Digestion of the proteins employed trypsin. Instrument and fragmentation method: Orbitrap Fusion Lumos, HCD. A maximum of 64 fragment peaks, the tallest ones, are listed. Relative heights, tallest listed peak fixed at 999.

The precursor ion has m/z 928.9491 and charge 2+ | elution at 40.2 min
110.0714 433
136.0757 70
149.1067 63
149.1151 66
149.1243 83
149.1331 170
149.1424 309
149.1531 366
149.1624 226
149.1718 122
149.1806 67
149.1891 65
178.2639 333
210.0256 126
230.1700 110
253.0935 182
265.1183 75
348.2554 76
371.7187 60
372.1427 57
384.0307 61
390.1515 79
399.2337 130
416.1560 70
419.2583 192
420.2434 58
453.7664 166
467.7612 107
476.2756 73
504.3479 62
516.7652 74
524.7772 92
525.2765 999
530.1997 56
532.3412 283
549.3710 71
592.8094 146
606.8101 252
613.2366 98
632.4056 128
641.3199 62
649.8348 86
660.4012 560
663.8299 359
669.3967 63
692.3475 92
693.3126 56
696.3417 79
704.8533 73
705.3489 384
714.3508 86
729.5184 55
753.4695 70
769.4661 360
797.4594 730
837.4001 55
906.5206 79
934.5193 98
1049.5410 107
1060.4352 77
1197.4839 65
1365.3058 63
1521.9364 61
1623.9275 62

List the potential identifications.
[+304.2071]-NLQHHDYNTYTF
Probability correct: 99%
Close rivals: nothing close

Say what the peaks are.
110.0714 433 imm(H)
136.0757 70 imm(Y)
149.1067 63 ?
149.1151 66 ?
149.1243 83 ?
149.1331 170 ?
149.1424 309 ?
149.1531 366 ?
149.1624 226 ?
149.1718 122 ?
149.1806 67 ?
149.1891 65 ?
178.2639 333 ?
210.0256 126 ?
230.1700 110 ?
253.0935 182 int. HD
265.1183 75 int. TY
348.2554 76 ?
371.7187 60 ?
372.1427 57 ?
384.0307 61 ?
390.1515 79 int. HHD
399.2337 130 ?
416.1560 70 int. HDY
419.2583 192 b1
420.2434 58 ?
453.7664 166 ?
467.7612 107 ?
476.2756 73 ?
504.3479 62 a2
516.7652 74 b6-NH3++
524.7772 92 ?
525.2765 999 b6++
530.1997 56 int. HDYN
532.3412 283 b2
549.3710 71 ?
592.8094 146 ?
606.8101 252 b7++
613.2366 98 ?
632.4056 128 a3
641.3199 62 ?
649.8348 86 ?
660.4012 560 b3
663.8299 359 b8++
669.3967 63 ?
692.3475 92 ?
693.3126 56 ?
696.3417 79 ?
704.8533 73 ?
705.3489 384 b9-H2O++
714.3508 86 b9++
729.5184 55 ?
753.4695 70 ?
769.4661 360 a4
797.4594 730 b4
837.4001 55 b11-H2O++
906.5206 79 a5
934.5193 98 b5
1049.5410 107 b6
1060.4352 77 y8
1197.4839 65 ?
1365.3058 63 ?
1521.9364 61 ?
1623.9275 62 ?

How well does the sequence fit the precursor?
The calculated value is m/z 928.9480, and the resulting error is +1.2 ppm.